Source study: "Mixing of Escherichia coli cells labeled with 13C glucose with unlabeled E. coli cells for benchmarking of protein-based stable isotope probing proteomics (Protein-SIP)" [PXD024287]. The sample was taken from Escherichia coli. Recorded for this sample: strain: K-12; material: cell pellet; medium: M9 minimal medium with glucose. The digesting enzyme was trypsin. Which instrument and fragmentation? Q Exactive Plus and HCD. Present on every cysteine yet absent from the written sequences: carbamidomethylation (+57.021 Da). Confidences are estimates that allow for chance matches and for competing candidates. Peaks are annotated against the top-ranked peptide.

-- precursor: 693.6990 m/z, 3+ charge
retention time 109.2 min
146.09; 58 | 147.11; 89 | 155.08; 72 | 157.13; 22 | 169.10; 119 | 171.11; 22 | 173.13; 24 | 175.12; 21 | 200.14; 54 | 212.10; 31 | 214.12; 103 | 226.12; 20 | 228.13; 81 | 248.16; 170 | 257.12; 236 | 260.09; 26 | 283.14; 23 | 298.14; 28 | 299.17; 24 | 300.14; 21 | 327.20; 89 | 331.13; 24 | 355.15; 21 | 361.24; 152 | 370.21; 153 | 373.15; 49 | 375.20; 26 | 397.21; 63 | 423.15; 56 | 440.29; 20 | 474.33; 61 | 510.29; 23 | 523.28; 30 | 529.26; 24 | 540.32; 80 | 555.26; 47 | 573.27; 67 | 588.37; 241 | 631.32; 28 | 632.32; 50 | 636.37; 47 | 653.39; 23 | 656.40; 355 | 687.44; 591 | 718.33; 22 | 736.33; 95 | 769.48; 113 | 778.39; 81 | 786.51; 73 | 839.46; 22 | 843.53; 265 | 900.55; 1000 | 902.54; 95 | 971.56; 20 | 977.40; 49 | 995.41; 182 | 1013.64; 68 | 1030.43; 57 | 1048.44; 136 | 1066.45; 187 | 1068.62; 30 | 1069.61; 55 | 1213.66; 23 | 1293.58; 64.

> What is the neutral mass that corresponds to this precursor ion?
The value is 2078.075 Da, the product of (m/z − 1.00728) and 3.

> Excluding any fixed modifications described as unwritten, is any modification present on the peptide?
The answer is no.

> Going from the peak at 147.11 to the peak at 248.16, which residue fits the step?
The spacing of 101.05 matches threonine (T), whose residue mass is 101.05.

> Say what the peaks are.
[(147.11, "y1"), (248.16, "y2"), (361.24, "y3"), (474.33, "y4"), (588.37, "y5"), (687.44, "y6"), (786.51, "y7"), (843.53, "y8"), (900.55, "y9"), (1013.64, "y10"), (155.08, "b2"), (373.15, "b4"), (573.27, "b6"), (736.33, "b7"), (995.41, "b10"), (1066.45, "b11"), (1293.58, "b14"), (769.48, "y7-NH3"), (355.15, "b4-H2O"), (555.26, "b6-H2O"), (718.33, "b7-H2O"), (977.40, "b10-H2O"), (1048.44, "b11-H2O"), (171.11, "internal-LG"), (200.14, "internal-NI-CO"), (214.12, "internal-VN"), (228.13, "internal-NI"), (260.09, "internal-GSD"), (299.17, "internal-ALGG"), (327.20, "internal-VNI"), (331.13, "internal-GSDA"), (370.21, "internal-GVVN"), (423.15, "internal-YGSD"), (440.29, "internal-VNII")]

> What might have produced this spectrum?
GPMSSLYGSDALGGVVNIITK
P(correct): 0.99

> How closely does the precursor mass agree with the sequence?
The m/z should be 693.6979 in theory, so the error is +1.6 ppm.

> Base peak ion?
For m/z 900.55, the assignment is y9: the last 9 residues (GGVVNIITK), charge 1+.

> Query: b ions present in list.
b2, b4, b6, b7, b10, b11 and b14.